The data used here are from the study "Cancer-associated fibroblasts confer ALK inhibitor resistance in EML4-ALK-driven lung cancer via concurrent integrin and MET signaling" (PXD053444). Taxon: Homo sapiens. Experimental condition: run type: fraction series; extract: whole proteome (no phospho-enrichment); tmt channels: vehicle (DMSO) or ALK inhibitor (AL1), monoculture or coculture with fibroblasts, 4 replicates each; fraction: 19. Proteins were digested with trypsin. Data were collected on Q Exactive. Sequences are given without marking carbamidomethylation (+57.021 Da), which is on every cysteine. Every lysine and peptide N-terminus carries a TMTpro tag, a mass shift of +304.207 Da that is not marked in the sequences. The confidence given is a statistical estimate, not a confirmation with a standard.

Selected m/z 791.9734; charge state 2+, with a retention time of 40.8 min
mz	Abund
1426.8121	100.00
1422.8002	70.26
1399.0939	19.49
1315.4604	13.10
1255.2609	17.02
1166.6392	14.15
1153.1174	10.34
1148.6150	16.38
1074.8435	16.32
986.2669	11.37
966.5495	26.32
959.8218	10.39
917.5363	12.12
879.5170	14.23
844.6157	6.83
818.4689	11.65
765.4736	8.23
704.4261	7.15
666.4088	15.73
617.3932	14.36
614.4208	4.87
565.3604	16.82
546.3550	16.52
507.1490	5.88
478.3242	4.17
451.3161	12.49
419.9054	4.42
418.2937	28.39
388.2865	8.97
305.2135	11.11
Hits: {"LQASNVTNK": 0.99}
Modified residues: only the fixed ones
Elemental formula: C56[13C]14H121N15[15N]4O21
Calculated mass: 1581.9336 Da
Mass error: -0.8 ppm
Explained intensity: 40%
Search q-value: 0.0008
Source protein: RNA-binding protein Raly (RALY, Q9UKM9)
Location: 5-13
Protein's organism: Homo sapiens
Precursor neutral mass: 1581.932 Da
Assignments:
- 305.2135: cleaved tag
- 418.2937: b1
- 451.3161: y1
- 546.3550: b2
- 565.3604: y2
- 617.3932: b3
- 666.4088: y3
- 704.4261: b4
- 765.4736: y4
- 818.4689: b5
- 879.5170: y5
- 917.5363: b6
- 966.5495: y6
- 1148.6150: y8-NH3